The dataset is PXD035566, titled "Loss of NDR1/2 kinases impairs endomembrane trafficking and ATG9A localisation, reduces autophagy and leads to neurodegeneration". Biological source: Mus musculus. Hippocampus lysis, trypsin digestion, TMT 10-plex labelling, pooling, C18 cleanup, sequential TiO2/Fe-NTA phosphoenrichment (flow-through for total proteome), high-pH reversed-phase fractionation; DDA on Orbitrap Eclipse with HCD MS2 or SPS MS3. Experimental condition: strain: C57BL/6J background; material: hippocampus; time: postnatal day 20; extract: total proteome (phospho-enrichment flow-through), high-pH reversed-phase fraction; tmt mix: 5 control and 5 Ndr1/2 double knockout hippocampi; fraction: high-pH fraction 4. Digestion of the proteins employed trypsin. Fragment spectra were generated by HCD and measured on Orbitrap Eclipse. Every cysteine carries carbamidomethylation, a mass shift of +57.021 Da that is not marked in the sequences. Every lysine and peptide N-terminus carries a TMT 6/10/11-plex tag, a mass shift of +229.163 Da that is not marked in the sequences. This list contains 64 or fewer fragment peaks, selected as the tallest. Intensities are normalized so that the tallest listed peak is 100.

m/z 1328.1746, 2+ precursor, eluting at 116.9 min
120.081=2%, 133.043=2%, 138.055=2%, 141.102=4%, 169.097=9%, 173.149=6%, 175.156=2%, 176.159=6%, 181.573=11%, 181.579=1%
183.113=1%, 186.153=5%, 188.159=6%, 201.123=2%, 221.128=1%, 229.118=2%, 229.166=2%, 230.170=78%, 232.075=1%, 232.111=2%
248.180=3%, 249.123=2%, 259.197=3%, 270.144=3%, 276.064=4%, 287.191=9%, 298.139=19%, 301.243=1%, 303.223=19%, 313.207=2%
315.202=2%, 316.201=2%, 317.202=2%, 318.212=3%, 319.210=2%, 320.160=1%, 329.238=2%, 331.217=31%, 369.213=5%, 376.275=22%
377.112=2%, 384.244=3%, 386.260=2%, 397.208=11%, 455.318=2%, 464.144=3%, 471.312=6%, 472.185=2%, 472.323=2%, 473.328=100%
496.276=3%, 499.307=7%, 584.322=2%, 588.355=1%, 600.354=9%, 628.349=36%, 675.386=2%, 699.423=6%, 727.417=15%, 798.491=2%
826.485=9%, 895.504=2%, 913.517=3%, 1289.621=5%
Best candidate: TPAEVVSTCDITFACVSDPK [99%]
Precursor error: +0.3 ppm
Matched intensity: 82%
Bond coverage: 11 of 19
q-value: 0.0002
Protein: Cytokine-like nuclear factor N-PAC (Glyr1, Q922P9)
Protein's organism: Mus musculus
Identified fragments:
  473.328 y2
  230.170 whole tag
  628.349 b4
  331.217 b1
  376.275 y1
  303.223 a1
  298.139 internal PAE
  727.417 b5
  397.208 internal PAEV
  169.097 internal PA
  600.354 a4
  826.485 b6
  499.307 b3
  471.312 a3
  699.423 a5
  1289.621 b10
  141.102 internal PA-CO
  276.064 internal CD
  464.144 internal STCD
  496.276 internal PAEVV
  913.517 b7
  133.043 C(cam) immonium
  201.123 internal EV-CO
  120.081 F immonium
  377.112 internal TCD
  675.386 y4
  798.491 a6
  229.118 internal EV
  249.123 internal TF
  895.504 b7-H2O
  455.318 y2-H2O
  232.075 internal AC
  588.355 y3
  320.160 internal TFA
  221.128 internal TF-CO